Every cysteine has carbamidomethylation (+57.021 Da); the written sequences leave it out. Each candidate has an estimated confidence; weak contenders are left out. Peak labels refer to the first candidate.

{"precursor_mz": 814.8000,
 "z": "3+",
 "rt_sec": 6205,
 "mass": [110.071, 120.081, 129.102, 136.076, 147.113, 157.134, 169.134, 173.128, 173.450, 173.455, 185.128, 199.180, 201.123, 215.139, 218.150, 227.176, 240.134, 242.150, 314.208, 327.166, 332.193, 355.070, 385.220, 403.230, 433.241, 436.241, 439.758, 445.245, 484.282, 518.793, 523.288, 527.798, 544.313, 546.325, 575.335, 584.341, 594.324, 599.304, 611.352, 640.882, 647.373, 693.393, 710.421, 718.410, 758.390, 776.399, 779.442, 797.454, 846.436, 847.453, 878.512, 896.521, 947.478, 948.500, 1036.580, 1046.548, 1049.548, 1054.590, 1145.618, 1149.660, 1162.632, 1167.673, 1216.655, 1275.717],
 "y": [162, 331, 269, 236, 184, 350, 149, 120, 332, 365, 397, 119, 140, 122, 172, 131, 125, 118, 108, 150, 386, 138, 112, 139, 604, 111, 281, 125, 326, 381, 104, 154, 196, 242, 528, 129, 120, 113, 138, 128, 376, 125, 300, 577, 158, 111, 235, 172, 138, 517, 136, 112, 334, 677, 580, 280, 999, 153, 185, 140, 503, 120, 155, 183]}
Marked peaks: {"147.113": "y1 +K", "218.150": "y2 +A", "332.193": "y3 +N", "433.241": "y4 +T", "546.325": "y5 +I", "647.373": "y6 +T", "718.410": "y7 +A", "847.453": "y8 +E", "948.500": "y9 +T", "1049.548": "y10 +T", "1162.632": "y11 +L", "1275.717": "y12 +L", "185.128": "b2 +IA", "611.352": "b6", "710.421": "b7 +V", "797.454": "b8 +S", "896.521": "b9 +V", "1054.590": "b11 +AS", "1167.673": "b12 +L", "129.102": "y1-H2O", "201.123": "y2-NH3", "523.288": "b5-NH3", "594.324": "b6-NH3", "693.393": "b7-NH3", "779.442": "b8-H2O", "878.512": "b9-H2O", "1036.580": "b11-H2O", "1149.660": "b12-H2O", "157.134": "a2", "199.180": "internal LL-CO", "215.139": "internal LT", "227.176": "internal LL", "242.150": "internal LQ", "314.208": "internal SLL"}
Proposed peptide: IALQNAVSVASLLLTTEATITNAK
How sure: high
Explained intensity: 61%
Bonds covered: 18 of 23
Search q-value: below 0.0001
Source protein: Chaperonin GroEL (groL, A0AA86AMM9)
Location: 500-523
Protein's organism: Sulfurospirillum multivorans
Precursor neutral mass: 2441.378 Da

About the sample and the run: The study covers Sulfurospirillum multivorans and Sulfurospirillum cavolei NBRC 109482. Experimental condition: material: cells; extract: crude extract, short SDS gel cleanup. Protein cleavage by trypsin. The spectra come from Orbitrap Fusion, and fragmentation was by HCD.